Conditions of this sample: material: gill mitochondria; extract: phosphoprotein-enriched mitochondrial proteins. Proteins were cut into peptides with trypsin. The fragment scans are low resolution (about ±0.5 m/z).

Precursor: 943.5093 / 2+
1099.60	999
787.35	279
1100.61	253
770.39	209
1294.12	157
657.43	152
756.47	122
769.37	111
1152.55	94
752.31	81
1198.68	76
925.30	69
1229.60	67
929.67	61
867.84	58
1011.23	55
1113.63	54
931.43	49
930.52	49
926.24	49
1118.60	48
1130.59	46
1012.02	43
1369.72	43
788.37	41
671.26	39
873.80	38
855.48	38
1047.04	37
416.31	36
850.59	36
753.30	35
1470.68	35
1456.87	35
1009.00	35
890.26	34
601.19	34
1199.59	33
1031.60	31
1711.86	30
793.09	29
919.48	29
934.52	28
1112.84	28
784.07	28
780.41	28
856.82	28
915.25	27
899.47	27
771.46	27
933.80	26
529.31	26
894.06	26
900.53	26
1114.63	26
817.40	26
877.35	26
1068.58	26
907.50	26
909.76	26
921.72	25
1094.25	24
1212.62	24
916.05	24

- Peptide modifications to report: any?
  No reportable modification.

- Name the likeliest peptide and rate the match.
  SVDQSGNVPFVVQIIQR
Confidence: 99%

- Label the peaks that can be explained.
  416.31 y3 | 529.31 y4 | 657.43 y5 | 671.26 b7-NH3 | 756.47 y6 | 769.37 b8-H2O | 770.39 b8-NH3 | 771.46 b8-NH3 13C | 787.35 b8 | 788.37 b8 13C | 793.09 y14^2 | 850.59 y15^2 | 855.48 y7 | 934.52 prec-H2O^2 | 1031.60 b10 | 1099.60 y9 | 1100.61 y9 13C | 1130.59 b11 | 1198.68 y10 | 1199.59 y10 13C | 1212.62 b12-NH3 | 1229.60 b12 | 1369.72 y12 | 1456.87 y13 | 1470.68 b14 | 1711.86 b16

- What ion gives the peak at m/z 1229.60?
  m/z 1229.60 is due to b12, that is, the first 12 residues (SVDQSGNVPFVV), charge 1+.

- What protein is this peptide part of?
  Calpain catalytic domain-containing protein (A0A8W8M7G9), residues 618 to 634; the same sequence is also encoded elsewhere (other genes: 1).

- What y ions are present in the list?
  y3, y4, y5, y6, y7, y9, y10, y12, y13, y14 and y15.

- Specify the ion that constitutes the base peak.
  At m/z 1099.60: y9, corresponding to the last 9 residues (PFVVQIIQR), charge 1+.